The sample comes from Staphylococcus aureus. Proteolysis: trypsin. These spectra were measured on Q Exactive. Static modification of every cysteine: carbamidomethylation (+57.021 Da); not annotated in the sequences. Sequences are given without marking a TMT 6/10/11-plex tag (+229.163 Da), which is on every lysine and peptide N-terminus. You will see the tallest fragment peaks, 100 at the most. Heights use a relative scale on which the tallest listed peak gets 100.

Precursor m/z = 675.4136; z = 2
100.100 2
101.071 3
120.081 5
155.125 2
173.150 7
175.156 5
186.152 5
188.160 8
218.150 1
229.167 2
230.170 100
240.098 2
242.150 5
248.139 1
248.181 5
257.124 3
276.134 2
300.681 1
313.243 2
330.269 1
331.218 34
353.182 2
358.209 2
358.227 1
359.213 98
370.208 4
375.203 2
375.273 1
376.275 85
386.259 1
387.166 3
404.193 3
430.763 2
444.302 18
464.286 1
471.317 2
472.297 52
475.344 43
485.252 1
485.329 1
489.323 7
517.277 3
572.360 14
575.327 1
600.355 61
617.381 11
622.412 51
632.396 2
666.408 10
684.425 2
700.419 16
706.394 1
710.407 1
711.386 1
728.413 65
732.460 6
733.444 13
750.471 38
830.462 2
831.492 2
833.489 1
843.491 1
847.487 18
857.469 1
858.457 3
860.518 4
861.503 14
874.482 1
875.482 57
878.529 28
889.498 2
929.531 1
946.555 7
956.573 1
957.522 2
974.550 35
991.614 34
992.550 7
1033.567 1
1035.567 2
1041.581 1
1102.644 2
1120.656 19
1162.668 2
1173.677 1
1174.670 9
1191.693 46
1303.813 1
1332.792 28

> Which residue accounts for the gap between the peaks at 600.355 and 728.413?
The match is glutamine (Q): gap 128.058, residue mass 128.059.

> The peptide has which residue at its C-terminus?
Lysine [K].

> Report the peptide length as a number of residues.
The peptide is 7 residues long.

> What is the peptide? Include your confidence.
1. ELQQFVK (99%)

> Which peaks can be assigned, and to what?
101.07 immonium Q; 120.08 immonium F; 230.17 whole tag; 242.15 LQ internal; 248.14 QF-28 internal; 257.12 QQ internal; 276.13 QF internal; 331.22 a1; 359.21 b1; 370.21 LQQ internal; 375.20 QFV internal; 376.28 y1; 404.19 QQF internal; 444.30 a2; 472.30 b2; 475.34 y2; 517.28 LQQF internal; 572.36 a3; 600.36 b3; 622.41 y3; 666.41 precursor-18^2; 700.42 a4; 710.41 b4-18; 711.39 b4-17; 728.41 b4; 732.46 y4-18; 733.44 y4-17; 750.47 y4; 847.49 a5; 857.47 b5-18; 858.46 b5-17; 861.50 y5-17; 875.48 b5; 878.53 y5; 946.56 a6; 957.52 b6-17; 974.55 b6; 991.61 y6

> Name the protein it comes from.
Putative long chain fatty acid-CoA ligase VraA (bclA, A0A0D6GTD2), residues 486 to 492 (shared; other genes: 9).

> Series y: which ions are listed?
y1, y2, y3, y4, y5 and y6.

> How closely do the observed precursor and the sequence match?
Calculated m/z: 675.4133; error: +0.5 ppm.

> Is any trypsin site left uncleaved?
Missed cleavages: none.